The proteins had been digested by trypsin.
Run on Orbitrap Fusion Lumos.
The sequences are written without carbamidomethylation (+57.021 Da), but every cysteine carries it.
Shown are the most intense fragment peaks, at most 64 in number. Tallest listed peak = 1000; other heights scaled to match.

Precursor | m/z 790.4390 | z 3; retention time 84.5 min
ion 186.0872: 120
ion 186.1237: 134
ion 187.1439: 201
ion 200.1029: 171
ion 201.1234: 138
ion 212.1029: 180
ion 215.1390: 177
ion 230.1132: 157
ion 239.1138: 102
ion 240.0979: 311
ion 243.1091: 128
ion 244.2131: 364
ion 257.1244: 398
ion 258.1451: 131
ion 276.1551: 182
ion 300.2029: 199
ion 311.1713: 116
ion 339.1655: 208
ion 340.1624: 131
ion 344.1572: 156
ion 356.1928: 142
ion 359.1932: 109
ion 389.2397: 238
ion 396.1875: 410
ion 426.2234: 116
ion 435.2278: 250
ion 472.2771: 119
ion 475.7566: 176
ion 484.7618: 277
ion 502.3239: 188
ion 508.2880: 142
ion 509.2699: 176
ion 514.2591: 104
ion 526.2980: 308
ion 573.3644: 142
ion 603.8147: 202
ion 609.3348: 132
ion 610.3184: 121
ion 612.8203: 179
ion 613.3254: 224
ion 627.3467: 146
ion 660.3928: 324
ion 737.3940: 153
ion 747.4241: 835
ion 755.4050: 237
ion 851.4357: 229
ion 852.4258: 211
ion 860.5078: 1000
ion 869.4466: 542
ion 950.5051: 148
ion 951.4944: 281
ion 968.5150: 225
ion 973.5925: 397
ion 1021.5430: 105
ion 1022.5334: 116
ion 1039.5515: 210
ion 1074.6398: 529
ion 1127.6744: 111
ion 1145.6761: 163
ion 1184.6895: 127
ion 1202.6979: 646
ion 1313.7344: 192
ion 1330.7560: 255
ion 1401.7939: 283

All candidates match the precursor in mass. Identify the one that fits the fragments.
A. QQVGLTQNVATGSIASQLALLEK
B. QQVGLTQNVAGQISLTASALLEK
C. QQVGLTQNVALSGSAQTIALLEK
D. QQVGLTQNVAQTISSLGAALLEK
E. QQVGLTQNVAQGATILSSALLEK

Chosen: E (QQVGLTQNVAQGATILSSALLEK). Matched b and y ion counts: 14 for A, 16 for B, 15 for C, 15 for D and 21 for E.

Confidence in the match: very high, 99%
Labelled peaks: 276.1551 is y2; 389.2397 is y3; 502.3239 is y4; 573.3644 is y5; 660.3928 is y6; 747.4241 is y7; 860.5078 is y8; 973.5925 is y9; 1074.6398 is y10; 1145.6761 is y11; 1202.6979 is y12; 1330.7560 is y13; 1401.7939 is y14; 257.1244 is b2; 356.1928 is b3; 526.2980 is b5; 627.3467 is b6; 755.4050 is b7; 869.4466 is b8; 968.5150 is b9; 1039.5515 is b10; 258.1451 is y2-H2O; 1127.6744 is y11-H2O; 1184.6895 is y12-H2O; 1313.7344 is y13-NH3; 239.1138 is b2-H2O; 240.0979 is b2-NH3; 339.1655 is b3-NH3; 396.1875 is b4-NH3; 508.2880 is b5-H2O; 509.2699 is b5-NH3; 609.3348 is b6-H2O; 610.3184 is b6-NH3; 737.3940 is b7-H2O; 851.4357 is b8-H2O; 852.4258 is b8-NH3; 950.5051 is b9-H2O; 951.4944 is b9-NH3; 1021.5430 is b10-H2O; 1022.5334 is b10-NH3; 186.0872 is internal QG; 187.1439 is internal LT-CO; 200.1029 is internal AQ; 201.1234 is internal LS; 212.1029 is internal TQ-H2O; 215.1390 is internal LT; 230.1132 is internal TQ; 243.1091 is internal QN; 344.1572 is internal TQN; 359.1932 is internal LSSA